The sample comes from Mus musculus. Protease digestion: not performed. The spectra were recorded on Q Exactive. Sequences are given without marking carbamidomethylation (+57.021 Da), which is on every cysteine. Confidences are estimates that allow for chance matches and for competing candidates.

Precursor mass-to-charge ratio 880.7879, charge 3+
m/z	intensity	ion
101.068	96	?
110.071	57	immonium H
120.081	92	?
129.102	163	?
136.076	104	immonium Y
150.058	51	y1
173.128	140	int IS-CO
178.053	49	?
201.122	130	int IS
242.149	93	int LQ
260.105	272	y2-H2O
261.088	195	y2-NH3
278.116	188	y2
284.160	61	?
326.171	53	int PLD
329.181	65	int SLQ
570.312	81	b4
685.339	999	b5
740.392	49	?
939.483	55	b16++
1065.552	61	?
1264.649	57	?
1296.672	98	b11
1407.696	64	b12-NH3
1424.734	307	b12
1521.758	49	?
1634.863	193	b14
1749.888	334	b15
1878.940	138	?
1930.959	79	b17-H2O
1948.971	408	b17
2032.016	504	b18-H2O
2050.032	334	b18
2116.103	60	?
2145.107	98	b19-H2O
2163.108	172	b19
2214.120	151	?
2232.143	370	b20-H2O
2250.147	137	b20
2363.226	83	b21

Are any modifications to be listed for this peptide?
No reportable modification.

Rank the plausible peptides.
1. RHLYDPKLGTDQPLDQATISLQM | very strong

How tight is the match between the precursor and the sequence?
We calculate m/z 880.7865, so the error is +1.6 ppm.